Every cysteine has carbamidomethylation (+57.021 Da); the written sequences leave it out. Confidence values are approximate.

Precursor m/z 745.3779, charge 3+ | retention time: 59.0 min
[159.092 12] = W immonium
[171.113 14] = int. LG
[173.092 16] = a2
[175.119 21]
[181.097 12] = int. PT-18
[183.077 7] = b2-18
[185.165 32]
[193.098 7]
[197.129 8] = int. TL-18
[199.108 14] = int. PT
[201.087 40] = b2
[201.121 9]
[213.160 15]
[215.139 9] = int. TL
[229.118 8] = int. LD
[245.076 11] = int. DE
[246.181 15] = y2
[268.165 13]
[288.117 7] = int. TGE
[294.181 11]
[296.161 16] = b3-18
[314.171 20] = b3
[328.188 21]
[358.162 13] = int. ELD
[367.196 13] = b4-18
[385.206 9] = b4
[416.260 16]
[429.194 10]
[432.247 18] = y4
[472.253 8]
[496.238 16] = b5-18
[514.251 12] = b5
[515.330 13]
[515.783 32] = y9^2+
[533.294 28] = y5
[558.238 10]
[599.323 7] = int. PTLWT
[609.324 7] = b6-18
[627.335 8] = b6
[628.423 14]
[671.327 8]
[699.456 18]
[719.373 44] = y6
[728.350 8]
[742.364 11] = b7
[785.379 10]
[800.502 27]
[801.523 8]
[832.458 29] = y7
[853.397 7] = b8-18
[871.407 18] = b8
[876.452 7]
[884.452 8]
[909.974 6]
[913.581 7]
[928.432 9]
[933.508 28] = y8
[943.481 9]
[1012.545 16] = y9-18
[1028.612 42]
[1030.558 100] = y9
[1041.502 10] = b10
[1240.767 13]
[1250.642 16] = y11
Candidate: EAIAELDELGYPTLWTGEVK
Assignment confidence: 0.99
Calculated monoisotopic mass: 2233.1154 Da
Mass error: -1.6 ppm
Bond coverage: 16 of 19
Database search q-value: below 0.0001
Taxon: Frankia alni
Neutral mass: 2233.112 Da
Order not shown by the fragments: E1-A2, G17-E18, V19-K20

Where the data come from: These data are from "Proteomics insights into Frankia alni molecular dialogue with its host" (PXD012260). The biological material was derived from Frankia alni ACN14a. Sample details: strain: ACN14a. Digest: trypsin. Data were collected on Q Exactive.